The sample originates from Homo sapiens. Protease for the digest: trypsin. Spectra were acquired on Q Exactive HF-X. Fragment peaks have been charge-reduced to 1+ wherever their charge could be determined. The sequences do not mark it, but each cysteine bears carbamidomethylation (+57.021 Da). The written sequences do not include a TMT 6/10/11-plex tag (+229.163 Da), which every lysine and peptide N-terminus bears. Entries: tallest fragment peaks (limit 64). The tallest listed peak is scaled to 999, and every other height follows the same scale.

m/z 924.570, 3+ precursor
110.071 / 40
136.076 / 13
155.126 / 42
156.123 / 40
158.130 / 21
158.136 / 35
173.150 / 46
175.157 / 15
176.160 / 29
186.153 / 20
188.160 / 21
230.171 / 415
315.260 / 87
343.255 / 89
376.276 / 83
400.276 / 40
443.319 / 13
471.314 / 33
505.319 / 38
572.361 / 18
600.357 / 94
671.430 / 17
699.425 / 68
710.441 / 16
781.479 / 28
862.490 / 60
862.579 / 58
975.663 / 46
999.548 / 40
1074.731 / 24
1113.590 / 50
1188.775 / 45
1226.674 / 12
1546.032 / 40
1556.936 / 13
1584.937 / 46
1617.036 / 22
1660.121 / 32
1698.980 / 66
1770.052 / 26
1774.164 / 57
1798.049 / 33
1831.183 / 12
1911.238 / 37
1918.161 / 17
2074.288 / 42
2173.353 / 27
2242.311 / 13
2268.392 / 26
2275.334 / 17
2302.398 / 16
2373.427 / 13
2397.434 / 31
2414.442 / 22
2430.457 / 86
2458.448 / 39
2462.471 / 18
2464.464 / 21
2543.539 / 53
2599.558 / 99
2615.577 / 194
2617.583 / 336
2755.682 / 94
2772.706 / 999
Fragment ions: {"imm. H": 110.071, "imm. Y": 136.076, "intact tag": 230.171, "a1": 315.260, "b1": 343.255, "y1": 376.276, "b2": 400.276, "a3": 443.319, "b3": 471.314, "y2": 505.319, "a4": 572.361, "b4": 600.357, "a5": 671.430, "b5": 699.425, "b6": 862.490, "y3": 862.579, "y4": 975.663, "b7": 999.548, "y5": 1074.731, "b8": 1113.590, "y6": 1188.775, "b9": 1226.674, "y7": 1546.032}
Matches:
- IGAEVYHNLKNVIKEK (confidence 99%)
PTMs: only the fixed ones; Elemental formula: C116[13C]16H219N27[15N]4O32; Theoretical neutral mass: 2770.6881 Da; From protein: Alpha-enolase (ENO1, P06733); Measured neutral mass: 2770.688 Da; Order not shown by the fragments: none